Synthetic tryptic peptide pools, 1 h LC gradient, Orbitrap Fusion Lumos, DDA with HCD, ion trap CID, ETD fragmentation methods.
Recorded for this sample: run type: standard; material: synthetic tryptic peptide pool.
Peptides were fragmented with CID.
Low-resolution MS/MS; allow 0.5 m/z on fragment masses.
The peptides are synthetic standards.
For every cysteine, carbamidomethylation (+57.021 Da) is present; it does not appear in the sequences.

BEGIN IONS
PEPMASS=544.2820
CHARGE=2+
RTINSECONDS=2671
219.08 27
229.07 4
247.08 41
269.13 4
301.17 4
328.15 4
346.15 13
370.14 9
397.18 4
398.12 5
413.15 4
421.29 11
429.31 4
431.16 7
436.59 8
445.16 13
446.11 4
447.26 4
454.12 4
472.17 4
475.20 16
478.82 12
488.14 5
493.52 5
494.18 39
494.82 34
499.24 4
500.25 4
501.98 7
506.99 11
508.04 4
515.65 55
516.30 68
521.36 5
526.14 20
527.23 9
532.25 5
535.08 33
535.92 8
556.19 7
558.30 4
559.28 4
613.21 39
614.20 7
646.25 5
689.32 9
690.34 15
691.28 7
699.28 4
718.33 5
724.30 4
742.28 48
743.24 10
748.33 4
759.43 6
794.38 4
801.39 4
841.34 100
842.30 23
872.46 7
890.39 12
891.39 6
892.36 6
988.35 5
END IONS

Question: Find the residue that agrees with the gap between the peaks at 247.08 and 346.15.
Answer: The separation is 99.07, consistent with valine (V) at residue mass 99.07.

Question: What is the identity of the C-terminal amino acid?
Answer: Leucine or isoleucine, L/I.

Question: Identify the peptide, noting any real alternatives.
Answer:
1. VFVEGWTHL, confident

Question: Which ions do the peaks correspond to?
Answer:
269.13 y2
370.14 y3
556.19 y4
613.21 y5
742.28 y6
841.34 y7
421.29 y7++
988.35 y8
494.82 y8++
247.08 b2
346.15 b3
475.20 b4
532.25 b5
718.33 b6
478.82 b8++
724.30 y6-H2O
229.07 b2-H2O
328.15 b3-H2O
801.39 b7-H2O
219.08 a2
690.34 a6
535.08 parent-H2O++
614.20 y5 isotope
743.24 y6 isotope
842.30 y7 isotope

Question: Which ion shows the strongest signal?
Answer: The signal at m/z 841.34 is annotated y7: the last 7 residues (VEGWTHL), charge 1+.

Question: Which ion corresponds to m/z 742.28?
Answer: The ion observed at m/z 742.28 is y6. It represents the last 6 residues (EGWTHL), charge 1+.

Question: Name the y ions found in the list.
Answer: y2, y3, y4, y5, y6, y7 and y8.